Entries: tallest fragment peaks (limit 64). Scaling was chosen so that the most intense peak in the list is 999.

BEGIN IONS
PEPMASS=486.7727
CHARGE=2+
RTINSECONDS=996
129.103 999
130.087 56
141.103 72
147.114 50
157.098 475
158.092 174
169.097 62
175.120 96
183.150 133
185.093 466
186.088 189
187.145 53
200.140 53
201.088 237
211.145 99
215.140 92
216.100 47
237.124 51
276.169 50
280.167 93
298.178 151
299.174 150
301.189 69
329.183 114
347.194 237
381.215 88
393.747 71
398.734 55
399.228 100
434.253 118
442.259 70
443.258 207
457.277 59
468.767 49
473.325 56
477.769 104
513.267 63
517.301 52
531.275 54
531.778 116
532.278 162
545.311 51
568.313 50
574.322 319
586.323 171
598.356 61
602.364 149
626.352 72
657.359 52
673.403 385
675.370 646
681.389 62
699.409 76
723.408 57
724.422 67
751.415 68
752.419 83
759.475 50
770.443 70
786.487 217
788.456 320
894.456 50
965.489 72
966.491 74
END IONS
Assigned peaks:
mz,ion
347.19,y_3+ +KEA
517.30,y_5+ +GI
574.32,y_6+ +G
675.37,y_7+ +T
788.46,y_8+ +L
443.26,y_9++ +P
185.09,b_2+ +SP
298.18,b_3+ +L
399.23,b_4+ +T
513.27,b_6+ +GG
626.35,b_7+ +I
201.09,y_2-H2O+
329.18,y_3-H2O+
657.36,y_7-H2O+
770.44,y_8-H2O+
434.25,y_9-H2O++
280.17,b_3-H2O+
381.22,b_4-H2O+
157.10,a_2+
598.36,a_7+
477.77,prec-H2O++
183.15,internal PL-CO
187.15,internal LT-CO
211.15,internal PL
215.14,internal LT
216.10,internal TGG
Peptide: SPLTGGIKEA, probability 0.99
PTMs: none
Matched intensity: 50%
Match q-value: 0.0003
Precursor neutral mass: 971.531 Da
Order taken from the database: K8-A10

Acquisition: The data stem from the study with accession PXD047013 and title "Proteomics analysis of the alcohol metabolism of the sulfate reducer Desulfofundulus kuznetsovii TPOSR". The sample was obtained from Desulfofundulus sp. TPOSR. Experimental condition: strain: TPOSR (DSM 110707); genome: GCF_011393055.1; material: cells; treatment: lactate (20 mM) as electron donor; time: mid-exponential phase. Digestion of the proteins employed trypsin. Instrument and fragmentation method: Orbitrap Exploris 480, HCD.